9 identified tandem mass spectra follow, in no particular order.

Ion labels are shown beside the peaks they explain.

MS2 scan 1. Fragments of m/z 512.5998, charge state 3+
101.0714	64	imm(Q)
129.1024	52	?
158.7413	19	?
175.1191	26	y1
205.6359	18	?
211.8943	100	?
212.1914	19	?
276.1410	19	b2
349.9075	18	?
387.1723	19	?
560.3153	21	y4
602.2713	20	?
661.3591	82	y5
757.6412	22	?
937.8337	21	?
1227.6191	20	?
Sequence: M[+15.9949]KTEQLQTEQKR (90%)
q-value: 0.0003
Organism: Bacillus subtilis

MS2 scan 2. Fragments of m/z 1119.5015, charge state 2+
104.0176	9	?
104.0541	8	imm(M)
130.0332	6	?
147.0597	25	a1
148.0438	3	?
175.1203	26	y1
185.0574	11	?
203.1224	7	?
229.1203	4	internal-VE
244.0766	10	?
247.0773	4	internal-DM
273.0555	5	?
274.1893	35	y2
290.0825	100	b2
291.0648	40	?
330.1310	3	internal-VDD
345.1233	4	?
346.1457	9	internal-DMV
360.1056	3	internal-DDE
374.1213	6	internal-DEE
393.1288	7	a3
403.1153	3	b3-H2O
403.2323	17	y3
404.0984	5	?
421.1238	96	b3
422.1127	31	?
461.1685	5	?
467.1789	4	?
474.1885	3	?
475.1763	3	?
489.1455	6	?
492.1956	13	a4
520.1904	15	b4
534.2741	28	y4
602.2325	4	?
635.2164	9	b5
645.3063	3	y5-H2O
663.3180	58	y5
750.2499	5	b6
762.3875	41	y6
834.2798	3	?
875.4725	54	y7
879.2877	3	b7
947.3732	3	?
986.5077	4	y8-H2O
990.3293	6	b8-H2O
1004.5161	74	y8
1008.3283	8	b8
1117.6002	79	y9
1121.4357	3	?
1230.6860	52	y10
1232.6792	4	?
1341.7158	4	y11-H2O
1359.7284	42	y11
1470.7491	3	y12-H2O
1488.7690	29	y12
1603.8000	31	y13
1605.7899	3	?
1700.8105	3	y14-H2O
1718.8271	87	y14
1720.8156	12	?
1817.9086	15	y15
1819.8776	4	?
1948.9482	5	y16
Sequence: C[+71.0371]DMVDDEELLELVEMEVR (90%)
Organism: Bacillus subtilis

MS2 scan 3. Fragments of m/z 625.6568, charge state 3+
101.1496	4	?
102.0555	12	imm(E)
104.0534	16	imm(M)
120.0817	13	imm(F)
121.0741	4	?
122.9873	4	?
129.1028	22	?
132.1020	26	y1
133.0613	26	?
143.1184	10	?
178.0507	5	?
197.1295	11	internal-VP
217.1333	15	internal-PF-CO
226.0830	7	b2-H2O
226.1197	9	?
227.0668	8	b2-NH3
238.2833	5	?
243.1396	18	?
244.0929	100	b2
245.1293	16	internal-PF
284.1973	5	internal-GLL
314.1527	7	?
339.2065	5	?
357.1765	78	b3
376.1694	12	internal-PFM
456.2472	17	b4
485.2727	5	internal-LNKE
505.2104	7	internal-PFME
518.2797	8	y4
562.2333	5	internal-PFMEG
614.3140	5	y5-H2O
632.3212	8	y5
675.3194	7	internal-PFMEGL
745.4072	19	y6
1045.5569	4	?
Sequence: DQLVPFMEGLLNKEEI (90%)
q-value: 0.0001

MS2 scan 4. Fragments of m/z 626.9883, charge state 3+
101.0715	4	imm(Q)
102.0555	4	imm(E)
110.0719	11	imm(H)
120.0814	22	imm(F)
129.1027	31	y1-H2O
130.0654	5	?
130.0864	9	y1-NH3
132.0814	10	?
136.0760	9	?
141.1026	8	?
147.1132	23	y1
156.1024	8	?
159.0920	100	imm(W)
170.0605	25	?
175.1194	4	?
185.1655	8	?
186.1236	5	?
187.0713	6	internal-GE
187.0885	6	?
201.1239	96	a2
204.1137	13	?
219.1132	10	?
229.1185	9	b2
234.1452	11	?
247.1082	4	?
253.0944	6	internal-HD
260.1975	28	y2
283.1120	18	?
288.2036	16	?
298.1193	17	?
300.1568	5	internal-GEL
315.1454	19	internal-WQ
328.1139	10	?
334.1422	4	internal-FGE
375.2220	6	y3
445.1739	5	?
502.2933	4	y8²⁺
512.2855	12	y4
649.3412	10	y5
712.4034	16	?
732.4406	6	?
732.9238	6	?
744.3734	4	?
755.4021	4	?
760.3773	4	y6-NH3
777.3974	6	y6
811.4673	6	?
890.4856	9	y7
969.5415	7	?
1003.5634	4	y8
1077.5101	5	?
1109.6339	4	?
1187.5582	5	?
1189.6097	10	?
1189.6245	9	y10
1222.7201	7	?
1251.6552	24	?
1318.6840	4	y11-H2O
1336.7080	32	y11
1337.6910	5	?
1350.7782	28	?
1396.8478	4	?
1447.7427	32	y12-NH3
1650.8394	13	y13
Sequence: DIWQFGELLQHHDLK (99%)
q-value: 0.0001
Organism: Bacillus subtilis

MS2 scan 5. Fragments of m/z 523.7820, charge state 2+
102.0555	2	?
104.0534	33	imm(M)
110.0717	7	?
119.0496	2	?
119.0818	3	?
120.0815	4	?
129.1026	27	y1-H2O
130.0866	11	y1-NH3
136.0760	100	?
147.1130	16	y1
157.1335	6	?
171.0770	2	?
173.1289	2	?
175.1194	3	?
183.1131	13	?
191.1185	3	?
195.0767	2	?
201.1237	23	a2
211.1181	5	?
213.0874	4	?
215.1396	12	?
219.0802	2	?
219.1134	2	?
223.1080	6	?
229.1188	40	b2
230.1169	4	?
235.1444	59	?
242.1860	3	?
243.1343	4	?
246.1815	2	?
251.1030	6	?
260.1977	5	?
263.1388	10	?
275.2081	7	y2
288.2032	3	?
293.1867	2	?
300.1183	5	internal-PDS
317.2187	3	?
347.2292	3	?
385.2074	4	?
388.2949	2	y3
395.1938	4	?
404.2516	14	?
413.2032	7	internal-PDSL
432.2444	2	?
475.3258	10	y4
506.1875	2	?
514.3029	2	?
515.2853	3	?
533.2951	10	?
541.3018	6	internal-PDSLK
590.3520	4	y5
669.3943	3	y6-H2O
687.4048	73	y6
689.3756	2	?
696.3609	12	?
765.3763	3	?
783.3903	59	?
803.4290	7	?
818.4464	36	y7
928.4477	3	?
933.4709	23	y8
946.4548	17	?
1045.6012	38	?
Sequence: LDMPDSLKK (99%)
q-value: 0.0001
Organism: Bacillus subtilis

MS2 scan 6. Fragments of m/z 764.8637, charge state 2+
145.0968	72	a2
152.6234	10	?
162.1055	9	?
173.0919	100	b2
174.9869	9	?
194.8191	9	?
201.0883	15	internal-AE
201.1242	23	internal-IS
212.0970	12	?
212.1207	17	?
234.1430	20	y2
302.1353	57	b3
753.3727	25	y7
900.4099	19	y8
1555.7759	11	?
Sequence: TAEVDIM[+15.9949]YGEGISK (90%)
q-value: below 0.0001
Organism: Bacillus subtilis

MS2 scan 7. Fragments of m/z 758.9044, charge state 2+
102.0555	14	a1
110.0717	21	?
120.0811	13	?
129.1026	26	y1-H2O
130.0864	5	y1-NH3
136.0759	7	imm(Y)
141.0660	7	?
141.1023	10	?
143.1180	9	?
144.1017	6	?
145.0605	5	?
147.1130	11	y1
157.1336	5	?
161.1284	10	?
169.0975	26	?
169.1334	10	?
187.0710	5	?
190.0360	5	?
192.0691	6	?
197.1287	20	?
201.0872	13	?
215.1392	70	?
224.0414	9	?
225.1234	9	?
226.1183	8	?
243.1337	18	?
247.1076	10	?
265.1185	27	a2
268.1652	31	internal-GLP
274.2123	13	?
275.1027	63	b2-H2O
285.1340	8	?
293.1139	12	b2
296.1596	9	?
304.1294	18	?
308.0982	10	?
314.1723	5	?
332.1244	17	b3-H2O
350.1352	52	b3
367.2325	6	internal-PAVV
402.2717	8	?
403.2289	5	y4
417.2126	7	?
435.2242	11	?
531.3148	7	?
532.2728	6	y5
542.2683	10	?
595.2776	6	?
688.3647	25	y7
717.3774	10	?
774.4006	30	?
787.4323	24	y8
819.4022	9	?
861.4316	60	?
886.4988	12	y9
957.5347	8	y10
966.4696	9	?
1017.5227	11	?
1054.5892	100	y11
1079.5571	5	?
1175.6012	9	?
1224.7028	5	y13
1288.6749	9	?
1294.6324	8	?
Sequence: EYGLPAVVGVENAAK (99%)
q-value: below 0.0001
Organism: Bacillus subtilis

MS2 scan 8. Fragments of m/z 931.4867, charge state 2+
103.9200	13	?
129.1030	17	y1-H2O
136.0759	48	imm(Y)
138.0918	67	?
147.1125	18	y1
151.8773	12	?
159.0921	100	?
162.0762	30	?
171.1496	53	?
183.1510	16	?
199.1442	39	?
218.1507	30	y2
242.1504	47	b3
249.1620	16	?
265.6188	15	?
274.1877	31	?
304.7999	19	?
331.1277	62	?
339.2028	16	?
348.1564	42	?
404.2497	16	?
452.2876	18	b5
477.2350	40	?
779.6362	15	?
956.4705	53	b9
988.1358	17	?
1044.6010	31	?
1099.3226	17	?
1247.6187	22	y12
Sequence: AVALPYEDPVTFGVNAAK (90%)
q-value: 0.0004
Organism: Bacillus subtilis

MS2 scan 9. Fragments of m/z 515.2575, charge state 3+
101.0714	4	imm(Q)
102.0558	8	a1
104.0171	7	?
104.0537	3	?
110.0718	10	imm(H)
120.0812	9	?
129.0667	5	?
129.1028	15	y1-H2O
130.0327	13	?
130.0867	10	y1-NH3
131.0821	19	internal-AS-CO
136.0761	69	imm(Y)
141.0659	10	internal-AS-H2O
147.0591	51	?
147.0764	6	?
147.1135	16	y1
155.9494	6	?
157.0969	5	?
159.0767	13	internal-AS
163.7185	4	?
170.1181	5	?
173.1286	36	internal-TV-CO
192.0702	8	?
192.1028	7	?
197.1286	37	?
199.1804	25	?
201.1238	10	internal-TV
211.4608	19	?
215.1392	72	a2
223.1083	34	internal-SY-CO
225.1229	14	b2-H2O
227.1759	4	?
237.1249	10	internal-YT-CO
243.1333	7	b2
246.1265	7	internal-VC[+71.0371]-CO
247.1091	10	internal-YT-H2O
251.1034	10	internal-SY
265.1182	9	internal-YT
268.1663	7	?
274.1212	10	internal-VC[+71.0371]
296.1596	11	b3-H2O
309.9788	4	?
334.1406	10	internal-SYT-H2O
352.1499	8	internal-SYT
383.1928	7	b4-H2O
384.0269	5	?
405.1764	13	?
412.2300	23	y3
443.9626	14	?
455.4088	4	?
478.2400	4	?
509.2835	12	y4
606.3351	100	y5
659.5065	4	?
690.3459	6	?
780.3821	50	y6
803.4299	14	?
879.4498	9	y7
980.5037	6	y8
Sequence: ELASYTVC[+71.0371]PPHQK (90%)
Organism: Bacillus subtilis

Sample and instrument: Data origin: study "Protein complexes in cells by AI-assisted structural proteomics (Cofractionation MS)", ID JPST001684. The sample was prepared from Bacillus subtilis subsp. subtilis str. 168. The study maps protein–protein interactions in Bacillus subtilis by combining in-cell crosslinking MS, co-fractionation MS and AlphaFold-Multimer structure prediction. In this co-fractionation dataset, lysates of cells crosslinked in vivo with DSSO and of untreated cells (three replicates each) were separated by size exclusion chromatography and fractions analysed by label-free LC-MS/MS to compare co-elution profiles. Proteolytic enzyme: trypsin. The spectra were recorded on Q Exactive.